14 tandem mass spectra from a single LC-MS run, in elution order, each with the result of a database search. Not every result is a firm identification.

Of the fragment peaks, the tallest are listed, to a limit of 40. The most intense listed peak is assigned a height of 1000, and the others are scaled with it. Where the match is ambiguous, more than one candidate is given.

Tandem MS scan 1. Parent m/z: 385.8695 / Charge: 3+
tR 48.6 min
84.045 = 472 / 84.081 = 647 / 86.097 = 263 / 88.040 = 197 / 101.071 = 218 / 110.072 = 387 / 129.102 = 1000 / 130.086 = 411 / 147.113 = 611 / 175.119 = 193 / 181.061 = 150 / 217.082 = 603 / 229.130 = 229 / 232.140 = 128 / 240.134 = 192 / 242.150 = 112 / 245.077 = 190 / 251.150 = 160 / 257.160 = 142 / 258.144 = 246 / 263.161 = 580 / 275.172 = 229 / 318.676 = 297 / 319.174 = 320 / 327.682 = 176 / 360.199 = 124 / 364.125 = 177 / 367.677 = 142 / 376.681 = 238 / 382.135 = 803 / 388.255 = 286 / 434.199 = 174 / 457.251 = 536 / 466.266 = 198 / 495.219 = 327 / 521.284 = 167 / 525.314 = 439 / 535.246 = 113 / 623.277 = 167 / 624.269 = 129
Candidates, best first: {"VHAVNVTDGSR at M+1": "85%"}
Fragment ions:
m/z 175.12: y_1
m/z 319.17: y_3
m/z 434.20: y_4
m/z 535.25: y_5
m/z 521.28: b_5
m/z 88.04: imm(D)
m/z 110.07: imm(H)

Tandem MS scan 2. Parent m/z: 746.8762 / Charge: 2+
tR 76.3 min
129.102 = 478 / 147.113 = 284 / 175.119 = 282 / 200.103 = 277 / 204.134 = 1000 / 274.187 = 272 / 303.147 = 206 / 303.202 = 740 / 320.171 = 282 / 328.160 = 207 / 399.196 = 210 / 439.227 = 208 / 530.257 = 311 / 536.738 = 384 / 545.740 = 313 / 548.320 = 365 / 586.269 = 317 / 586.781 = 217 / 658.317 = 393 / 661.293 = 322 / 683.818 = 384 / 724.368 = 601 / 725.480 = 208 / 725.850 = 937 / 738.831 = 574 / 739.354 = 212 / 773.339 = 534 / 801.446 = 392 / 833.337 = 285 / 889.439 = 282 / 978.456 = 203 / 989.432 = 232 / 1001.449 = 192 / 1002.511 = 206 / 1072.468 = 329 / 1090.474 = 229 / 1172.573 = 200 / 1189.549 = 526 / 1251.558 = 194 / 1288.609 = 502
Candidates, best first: {"YRPEDGDGVTVVGK at M+1": "99%"}
Fragment ions:
m/z 147.11: y_1
m/z 204.13: y_2
m/z 303.20: y_3
m/z 1172.57: y_12
m/z 320.17: b_2
m/z 661.29: b_5
m/z 833.34: b_7
m/z 989.43: b_9
m/z 1090.47: b_10
m/z 545.74: b_10^2
m/z 1189.55: b_11
m/z 1288.61: b_12
m/z 129.10: y_1-H2O
m/z 303.15: b_2-NH3
m/z 1072.47: b_10-H2O
m/z 536.74: b_10-H2O^2
m/z 586.27: b_11-H2O^2

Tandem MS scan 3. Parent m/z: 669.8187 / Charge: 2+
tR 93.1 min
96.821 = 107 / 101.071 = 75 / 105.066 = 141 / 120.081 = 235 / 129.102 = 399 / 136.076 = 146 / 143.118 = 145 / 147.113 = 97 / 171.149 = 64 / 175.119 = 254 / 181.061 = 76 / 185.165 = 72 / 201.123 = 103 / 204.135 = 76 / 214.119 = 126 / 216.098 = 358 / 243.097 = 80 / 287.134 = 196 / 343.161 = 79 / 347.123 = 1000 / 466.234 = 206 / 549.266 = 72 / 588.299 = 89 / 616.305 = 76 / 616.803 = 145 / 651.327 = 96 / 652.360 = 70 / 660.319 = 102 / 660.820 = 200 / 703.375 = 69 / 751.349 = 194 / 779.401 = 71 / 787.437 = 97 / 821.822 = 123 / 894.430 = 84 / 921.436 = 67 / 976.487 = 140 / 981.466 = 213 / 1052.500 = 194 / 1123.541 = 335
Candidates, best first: {"SQAASDLM(+31.99)QSIR": "85%"}
Fragment ions:
m/z 175.12: y_1
m/z 779.40: y_6
m/z 894.43: y_7
m/z 981.47: y_8
m/z 1052.50: y_9
m/z 1123.54: y_10
m/z 216.10: b_2
m/z 287.13: b_3
m/z 660.82: parent-H2O^2
m/z 101.07: imm(Q)

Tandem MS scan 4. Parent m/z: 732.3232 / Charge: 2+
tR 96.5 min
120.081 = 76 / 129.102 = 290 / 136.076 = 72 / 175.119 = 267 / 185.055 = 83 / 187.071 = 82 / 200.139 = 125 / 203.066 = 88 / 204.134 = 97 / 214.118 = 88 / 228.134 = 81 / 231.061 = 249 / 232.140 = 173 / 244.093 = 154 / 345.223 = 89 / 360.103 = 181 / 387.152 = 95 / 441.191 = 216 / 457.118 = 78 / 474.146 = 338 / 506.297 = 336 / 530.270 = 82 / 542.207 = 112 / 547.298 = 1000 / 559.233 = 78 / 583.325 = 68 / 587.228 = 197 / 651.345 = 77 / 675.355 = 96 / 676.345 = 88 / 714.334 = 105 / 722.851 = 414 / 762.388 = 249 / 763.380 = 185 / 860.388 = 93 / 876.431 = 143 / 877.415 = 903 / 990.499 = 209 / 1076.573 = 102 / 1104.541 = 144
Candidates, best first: {"DDENIN(+0.98)SQPFQR": "75%", "DDENINSQ(+0.98)PFQR": "20%"}
The fragments leave the site open.
Fragment ions (best match):
m/z 175.12: y_1
m/z 547.30: y_4
m/z 675.36: y_5
m/z 762.39: y_6
m/z 877.42: y_7
m/z 990.50: y_8
m/z 1104.54: y_9
m/z 231.06: b_2
m/z 360.10: b_3
m/z 474.15: b_4
m/z 587.23: b_5
m/z 530.27: y_4-NH3
m/z 860.39: y_7-NH3
m/z 457.12: b_4-NH3
m/z 203.07: a_2
m/z 559.23: a_5
m/z 200.14: internal NI-CO
m/z 228.13: internal NI
m/z 244.09: internal EN
m/z 120.08: imm(F)

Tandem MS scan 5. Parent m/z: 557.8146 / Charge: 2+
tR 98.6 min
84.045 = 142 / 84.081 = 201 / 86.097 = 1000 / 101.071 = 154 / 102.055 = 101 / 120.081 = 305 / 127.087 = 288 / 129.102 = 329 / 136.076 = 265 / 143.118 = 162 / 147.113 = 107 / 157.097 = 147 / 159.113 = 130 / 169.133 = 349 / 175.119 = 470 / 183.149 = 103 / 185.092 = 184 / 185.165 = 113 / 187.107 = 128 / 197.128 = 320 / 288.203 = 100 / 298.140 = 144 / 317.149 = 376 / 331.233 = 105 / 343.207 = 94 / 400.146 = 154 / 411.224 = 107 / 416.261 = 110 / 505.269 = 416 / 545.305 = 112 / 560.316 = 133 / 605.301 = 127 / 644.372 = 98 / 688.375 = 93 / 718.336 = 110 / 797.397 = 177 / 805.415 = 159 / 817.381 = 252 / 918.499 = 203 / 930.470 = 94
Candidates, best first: {"PVLSLSGASQR": "70%"}
Fragment ions:
m/z 175.12: y_1
m/z 605.30: y_6
m/z 805.42: y_8
m/z 918.50: y_9
m/z 197.13: b_2
m/z 169.13: a_2
m/z 84.05: imm(Q-NH3)
m/z 86.10: imm(L/I)
m/z 101.07: imm(Q)

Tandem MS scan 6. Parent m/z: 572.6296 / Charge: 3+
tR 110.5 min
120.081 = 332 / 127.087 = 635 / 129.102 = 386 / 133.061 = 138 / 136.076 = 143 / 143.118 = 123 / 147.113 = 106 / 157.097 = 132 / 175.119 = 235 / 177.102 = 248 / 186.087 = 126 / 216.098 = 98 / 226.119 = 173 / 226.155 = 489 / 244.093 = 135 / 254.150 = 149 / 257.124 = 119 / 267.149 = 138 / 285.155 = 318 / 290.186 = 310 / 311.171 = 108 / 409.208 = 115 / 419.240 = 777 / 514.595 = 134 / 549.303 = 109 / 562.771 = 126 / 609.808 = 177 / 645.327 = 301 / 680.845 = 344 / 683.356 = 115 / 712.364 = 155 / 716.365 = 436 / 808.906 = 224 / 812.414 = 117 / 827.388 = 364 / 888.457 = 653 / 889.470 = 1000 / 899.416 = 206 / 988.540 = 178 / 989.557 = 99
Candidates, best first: {"VGQAAASS(+27.99)KPGSIDPFR": "45%", "VGQAAAS(+27.99)SKPGSIDPFR": "45%"}
The fragments leave the site open.
Fragment ions (best match):
m/z 175.12: y_1
m/z 419.24: y_3
m/z 888.46: y_8
m/z 609.81: y_11^2
m/z 645.33: y_12^2
m/z 680.85: y_13^2
m/z 716.37: y_14^2
m/z 808.91: y_16^2
m/z 157.10: b_2
m/z 285.16: b_3
m/z 129.10: a_2
m/z 186.09: internal GQ
m/z 226.16: internal KP
m/z 257.12: internal GQA
m/z 120.08: imm(F)

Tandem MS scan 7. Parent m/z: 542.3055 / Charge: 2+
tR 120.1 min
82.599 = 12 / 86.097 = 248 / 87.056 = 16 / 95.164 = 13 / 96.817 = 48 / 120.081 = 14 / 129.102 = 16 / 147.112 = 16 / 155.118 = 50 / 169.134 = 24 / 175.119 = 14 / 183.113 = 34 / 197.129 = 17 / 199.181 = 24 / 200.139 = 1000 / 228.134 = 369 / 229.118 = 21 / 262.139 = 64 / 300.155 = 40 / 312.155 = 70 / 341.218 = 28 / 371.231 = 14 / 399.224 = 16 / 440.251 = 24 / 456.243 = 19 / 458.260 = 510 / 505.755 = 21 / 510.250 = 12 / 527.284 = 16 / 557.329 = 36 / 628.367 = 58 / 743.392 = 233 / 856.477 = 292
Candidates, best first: {"(+57.02)-GLIDAVPVDK": "70%"}
Fragment ions:
m/z 147.11: y_1
m/z 262.14: y_2
m/z 458.26: y_4
m/z 557.33: y_5
m/z 628.37: y_6
m/z 743.39: y_7
m/z 856.48: y_8
m/z 228.13: b_2
m/z 341.22: b_3
m/z 456.24: b_4
m/z 527.28: b_5
m/z 129.10: y_1-H2O
m/z 440.25: y_4-H2O
m/z 87.06: a_1
m/z 200.14: a_2
m/z 169.13: internal VP-CO
m/z 197.13: internal VP
m/z 229.12: internal ID
m/z 300.16: internal IDA
m/z 312.16: internal PVD
m/z 399.22: internal IDAV
m/z 86.10: imm(L/I)

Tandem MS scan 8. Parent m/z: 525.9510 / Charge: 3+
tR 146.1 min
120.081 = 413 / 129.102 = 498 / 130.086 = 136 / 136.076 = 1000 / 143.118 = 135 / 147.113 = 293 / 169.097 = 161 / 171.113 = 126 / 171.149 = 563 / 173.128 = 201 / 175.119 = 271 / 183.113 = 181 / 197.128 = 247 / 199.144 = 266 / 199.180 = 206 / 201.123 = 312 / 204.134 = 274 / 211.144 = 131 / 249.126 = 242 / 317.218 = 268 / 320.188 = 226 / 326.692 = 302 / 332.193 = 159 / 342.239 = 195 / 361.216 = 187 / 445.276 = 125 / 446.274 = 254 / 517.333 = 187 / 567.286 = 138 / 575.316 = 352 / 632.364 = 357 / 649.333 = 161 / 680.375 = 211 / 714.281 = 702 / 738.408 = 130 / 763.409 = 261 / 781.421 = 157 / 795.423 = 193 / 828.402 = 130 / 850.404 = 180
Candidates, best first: {"TSAH(+57.02)LLTYDSILGK": "45%", "(+57.02)-TSAHLLTYDSILGK": "25%"}
The fragments leave the site open.
Fragment ions (best match):
m/z 147.11: y_1
m/z 204.13: y_2
m/z 317.22: y_3
m/z 517.33: y_5
m/z 632.36: y_6
m/z 795.42: y_7
m/z 567.29: b_5
m/z 680.38: b_6
m/z 781.42: b_7
m/z 129.10: y_1-H2O
m/z 130.09: y_1-NH3
m/z 763.41: b_7-H2O
m/z 136.08: imm(Y)

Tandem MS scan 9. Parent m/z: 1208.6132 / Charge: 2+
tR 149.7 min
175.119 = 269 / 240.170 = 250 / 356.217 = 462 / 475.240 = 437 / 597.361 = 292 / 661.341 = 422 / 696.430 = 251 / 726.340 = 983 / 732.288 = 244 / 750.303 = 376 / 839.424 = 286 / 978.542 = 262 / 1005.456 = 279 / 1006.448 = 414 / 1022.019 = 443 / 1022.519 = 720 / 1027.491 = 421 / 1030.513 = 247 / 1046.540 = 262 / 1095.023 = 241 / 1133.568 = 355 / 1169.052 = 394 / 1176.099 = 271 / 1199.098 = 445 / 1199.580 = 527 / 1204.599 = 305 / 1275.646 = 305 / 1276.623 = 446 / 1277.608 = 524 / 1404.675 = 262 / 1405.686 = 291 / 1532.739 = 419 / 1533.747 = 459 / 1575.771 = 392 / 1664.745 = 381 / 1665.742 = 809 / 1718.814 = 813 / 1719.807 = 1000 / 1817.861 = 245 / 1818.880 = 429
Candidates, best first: {"IIELQVGEGAEAASGQTVSVHYR at M+2": "60%", "IIELQ(+0.98)VGEGAEAASGQTVSVHYR at M+1": "25%"}
Either deamidation, or the instrument picked a heavier isotope.
Fragment ions (best match):
m/z 175.12: y_1
m/z 475.24: y_3
m/z 661.34: y_5
m/z 1046.54: y_9
m/z 1133.57: y_10
m/z 1204.60: y_11
m/z 1275.65: y_12
m/z 1404.68: y_13
m/z 1532.74: y_15
m/z 1718.81: y_17
m/z 1817.86: y_18
m/z 356.22: b_3
m/z 597.36: b_5
m/z 696.43: b_6
m/z 1030.51: b_21-NH3^2
m/z 1199.10: parent-NH3^2
m/z 1405.69: y_13 isotope
m/z 1533.75: y_15 isotope
m/z 1719.81: y_17 isotope

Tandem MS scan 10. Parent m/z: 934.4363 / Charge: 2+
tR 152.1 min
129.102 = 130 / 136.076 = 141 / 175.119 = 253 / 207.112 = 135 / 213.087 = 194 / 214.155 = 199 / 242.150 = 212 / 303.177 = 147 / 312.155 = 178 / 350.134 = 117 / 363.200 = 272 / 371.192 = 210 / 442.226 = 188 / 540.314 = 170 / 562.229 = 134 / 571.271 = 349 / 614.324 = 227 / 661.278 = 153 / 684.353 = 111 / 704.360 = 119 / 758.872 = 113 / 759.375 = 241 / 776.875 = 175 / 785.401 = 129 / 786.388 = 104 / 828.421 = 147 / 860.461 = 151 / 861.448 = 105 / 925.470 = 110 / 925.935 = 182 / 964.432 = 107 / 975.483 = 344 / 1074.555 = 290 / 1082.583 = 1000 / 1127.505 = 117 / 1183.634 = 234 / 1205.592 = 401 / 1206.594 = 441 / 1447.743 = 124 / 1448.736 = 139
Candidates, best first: {"SFDPDVMVDNQAAISTR at M+2": "90%"}
Fragment ions:
m/z 175.12: y_1
m/z 363.20: y_3
m/z 860.46: y_8
m/z 975.48: y_9
m/z 1074.56: y_10
m/z 1205.59: y_11
m/z 758.87: y_14^2
m/z 350.13: b_3
m/z 661.28: b_6
m/z 207.11: a_2
m/z 312.16: internal PDV
m/z 759.38: y_14^2 isotope
m/z 1206.59: y_11 isotope

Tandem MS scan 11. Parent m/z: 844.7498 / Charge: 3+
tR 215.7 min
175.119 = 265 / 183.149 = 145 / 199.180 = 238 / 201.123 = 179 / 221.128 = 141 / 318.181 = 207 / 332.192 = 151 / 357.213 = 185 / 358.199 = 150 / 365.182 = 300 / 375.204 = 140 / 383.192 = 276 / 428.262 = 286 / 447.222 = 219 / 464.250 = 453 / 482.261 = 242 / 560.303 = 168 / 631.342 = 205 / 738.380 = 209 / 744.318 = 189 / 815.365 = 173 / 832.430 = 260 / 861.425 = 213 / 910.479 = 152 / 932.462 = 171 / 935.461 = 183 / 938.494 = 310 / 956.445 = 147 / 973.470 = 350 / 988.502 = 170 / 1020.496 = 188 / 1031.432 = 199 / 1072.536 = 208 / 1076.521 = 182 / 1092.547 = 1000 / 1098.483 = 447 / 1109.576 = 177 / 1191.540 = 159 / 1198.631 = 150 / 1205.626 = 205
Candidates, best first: {"GDVGTQVVLSIEAADGSADEVTLER at M+1": "85%"}
Fragment ions:
m/z 175.12: y_1
m/z 861.43: y_7
m/z 932.46: y_8
m/z 1076.52: y_10
m/z 1191.54: y_11
m/z 1198.63: b_12
m/z 738.38: b_8-H2O
m/z 938.49: b_10-H2O

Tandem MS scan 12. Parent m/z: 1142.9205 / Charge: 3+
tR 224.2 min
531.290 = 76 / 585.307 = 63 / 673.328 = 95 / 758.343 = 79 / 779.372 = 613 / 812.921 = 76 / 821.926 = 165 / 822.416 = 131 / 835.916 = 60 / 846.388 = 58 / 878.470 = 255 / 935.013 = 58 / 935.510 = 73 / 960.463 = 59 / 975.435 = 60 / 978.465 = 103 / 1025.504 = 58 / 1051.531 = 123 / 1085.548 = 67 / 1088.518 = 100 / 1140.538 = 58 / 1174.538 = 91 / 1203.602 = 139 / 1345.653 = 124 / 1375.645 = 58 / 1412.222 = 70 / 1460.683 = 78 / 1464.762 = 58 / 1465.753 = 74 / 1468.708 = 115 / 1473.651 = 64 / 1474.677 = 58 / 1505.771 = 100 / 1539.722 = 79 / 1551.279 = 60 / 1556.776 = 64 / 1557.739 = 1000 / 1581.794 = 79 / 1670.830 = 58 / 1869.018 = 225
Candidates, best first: {"VGLM(+15.99)SVEDISRPLTQLLPN(+0.98)GTVLEAEDTSPAR at M+1": "90%"}
Fragment ions:
m/z 531.29: y_5
m/z 846.39: y_8
m/z 975.44: y_9
m/z 1088.52: y_10
m/z 1345.65: y_13
m/z 673.33: y_13^2
m/z 1460.68: y_14
m/z 1557.74: y_15
m/z 779.37: y_15^2
m/z 1670.83: y_16
m/z 835.92: y_16^2
m/z 1412.22: y_26^2
m/z 960.46: b_9
m/z 1203.60: b_11
m/z 821.93: b_15^2
m/z 878.47: b_16^2
m/z 1869.02: b_17
m/z 935.01: b_17^2
m/z 758.34: y_7-NH3
m/z 1539.72: y_15-H2O
m/z 585.31: b_6-H2O
m/z 812.92: b_15-H2O^2
m/z 1581.79: b_30-H2O^2
m/z 935.51: b_17^2 isotope

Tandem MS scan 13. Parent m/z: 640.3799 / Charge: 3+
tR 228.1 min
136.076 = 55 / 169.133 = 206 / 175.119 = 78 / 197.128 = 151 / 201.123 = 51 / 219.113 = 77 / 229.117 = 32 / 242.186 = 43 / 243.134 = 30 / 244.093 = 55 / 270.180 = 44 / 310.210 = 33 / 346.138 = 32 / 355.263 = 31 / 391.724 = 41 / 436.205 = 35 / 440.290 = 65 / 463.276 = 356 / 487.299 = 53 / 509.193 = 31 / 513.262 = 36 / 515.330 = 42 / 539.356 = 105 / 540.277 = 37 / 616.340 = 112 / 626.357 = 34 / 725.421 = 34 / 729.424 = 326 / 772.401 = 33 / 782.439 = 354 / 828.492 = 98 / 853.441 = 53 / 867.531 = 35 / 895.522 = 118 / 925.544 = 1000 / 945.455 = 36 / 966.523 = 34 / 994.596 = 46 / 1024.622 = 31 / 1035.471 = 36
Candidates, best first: {"K(+27.99)IGLVQDLVPVLEQIAR": "75%", "(+27.99)-KIGLVQDLVPVLEQIAR": "10%"}
The fragments leave the site open.
Fragment ions (best match):
m/z 175.12: y_1
m/z 487.30: y_4
m/z 616.34: y_5
m/z 729.42: y_6
m/z 828.49: y_7
m/z 925.54: y_8
m/z 463.28: y_8^2
m/z 1024.62: y_9
m/z 270.18: b_2
m/z 440.29: b_4
m/z 539.36: b_5
m/z 782.44: b_7
m/z 391.72: b_7^2
m/z 895.52: b_8
m/z 994.60: b_9
m/z 242.19: a_2
m/z 867.53: a_8
m/z 169.13: internal VP-CO
m/z 197.13: internal VP
m/z 201.12: internal DL-CO
m/z 229.12: internal DL
m/z 243.13: internal LE
m/z 244.09: internal QD
m/z 310.21: internal LVP

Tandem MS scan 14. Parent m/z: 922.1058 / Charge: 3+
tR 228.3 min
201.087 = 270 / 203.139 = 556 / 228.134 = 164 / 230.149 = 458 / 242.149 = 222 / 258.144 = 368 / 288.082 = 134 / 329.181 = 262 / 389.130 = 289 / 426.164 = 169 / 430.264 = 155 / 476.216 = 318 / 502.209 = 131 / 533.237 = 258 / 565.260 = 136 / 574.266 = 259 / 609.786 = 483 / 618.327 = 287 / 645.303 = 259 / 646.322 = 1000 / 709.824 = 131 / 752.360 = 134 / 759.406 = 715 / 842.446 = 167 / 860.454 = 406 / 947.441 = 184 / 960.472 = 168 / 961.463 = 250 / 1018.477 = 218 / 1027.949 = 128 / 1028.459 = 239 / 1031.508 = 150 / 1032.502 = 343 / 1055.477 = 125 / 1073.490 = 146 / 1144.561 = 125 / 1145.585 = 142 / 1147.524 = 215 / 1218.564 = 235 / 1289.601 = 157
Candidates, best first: {"(+57.02)-TVAM(+15.99)GLLTGDDAAEAGTYFDYVVGALA": "75%"}
Fragment ions:
m/z 203.14: y_2
m/z 430.26: y_5
m/z 258.14: b_2
m/z 329.18: b_3
m/z 476.22: b_4
m/z 533.24: b_5
m/z 646.32: b_6
m/z 759.41: b_7
m/z 860.45: b_8
m/z 1032.50: b_10
m/z 1147.52: b_11
m/z 1218.56: b_12
m/z 1289.60: b_13
m/z 842.45: b_8-H2O
m/z 230.15: a_2
m/z 618.33: a_6
m/z 201.09: internal AE
m/z 228.13: internal VGA
m/z 242.15: internal GAL
m/z 288.08: internal GDD
m/z 389.13: internal TGDD
m/z 426.16: internal YFD

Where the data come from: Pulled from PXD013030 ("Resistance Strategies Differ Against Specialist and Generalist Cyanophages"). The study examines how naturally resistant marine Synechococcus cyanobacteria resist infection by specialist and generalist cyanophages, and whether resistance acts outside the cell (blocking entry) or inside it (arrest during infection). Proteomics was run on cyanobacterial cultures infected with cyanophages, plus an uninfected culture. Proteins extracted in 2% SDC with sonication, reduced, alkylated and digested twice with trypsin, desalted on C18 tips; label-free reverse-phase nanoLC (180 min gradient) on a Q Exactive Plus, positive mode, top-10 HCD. Experimental condition: organism: Synechococcus; treatment: uninfected. Protein cleavage by trypsin. Fragmentation technique: HCD.